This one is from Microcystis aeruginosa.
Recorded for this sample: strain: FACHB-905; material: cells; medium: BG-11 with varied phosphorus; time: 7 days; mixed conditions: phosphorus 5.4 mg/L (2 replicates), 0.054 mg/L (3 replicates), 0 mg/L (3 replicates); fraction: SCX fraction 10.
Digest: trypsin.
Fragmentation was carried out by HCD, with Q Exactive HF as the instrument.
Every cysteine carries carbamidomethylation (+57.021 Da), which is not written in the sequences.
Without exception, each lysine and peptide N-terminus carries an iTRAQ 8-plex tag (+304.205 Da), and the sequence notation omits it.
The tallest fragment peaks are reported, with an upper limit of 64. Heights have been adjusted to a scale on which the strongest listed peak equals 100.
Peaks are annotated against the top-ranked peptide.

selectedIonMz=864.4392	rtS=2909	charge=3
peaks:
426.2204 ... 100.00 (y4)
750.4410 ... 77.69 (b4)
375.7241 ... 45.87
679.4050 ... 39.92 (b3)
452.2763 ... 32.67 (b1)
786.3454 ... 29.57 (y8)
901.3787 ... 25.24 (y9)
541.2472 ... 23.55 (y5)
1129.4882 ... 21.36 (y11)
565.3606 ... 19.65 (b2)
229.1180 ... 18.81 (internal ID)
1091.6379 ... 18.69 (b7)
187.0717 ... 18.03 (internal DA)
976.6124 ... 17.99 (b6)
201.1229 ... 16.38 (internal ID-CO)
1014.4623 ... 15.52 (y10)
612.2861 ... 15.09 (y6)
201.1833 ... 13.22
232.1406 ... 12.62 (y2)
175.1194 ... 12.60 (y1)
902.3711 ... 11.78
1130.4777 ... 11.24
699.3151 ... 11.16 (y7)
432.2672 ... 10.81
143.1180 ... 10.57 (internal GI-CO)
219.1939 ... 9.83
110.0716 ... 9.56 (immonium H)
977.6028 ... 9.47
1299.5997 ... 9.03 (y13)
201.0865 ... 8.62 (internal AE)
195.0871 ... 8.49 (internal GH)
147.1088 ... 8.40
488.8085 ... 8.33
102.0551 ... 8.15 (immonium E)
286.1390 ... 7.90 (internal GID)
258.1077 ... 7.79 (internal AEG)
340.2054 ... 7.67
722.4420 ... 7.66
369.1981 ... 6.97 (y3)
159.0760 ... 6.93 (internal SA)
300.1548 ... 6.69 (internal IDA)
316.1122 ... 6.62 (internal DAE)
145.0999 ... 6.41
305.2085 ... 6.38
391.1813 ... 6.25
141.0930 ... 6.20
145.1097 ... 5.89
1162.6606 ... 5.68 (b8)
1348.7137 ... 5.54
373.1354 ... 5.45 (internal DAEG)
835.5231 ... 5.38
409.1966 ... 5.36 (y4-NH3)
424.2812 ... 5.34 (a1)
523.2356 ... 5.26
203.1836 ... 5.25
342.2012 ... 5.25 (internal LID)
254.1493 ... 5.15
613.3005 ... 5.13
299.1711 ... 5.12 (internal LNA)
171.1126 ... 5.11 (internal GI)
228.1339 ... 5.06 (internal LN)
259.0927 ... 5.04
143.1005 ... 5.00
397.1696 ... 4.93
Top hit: FLNALIDAEGIDLDSSAN(+0.98)GHGR at M+1
How sure: 90%
Next best: none close
Calculated mass: 2589.2978 Da; From protein: Transcriptional regulator (abrB, B0JMQ0); Position in protein: 52-73; Organism: Microcystis aeruginosa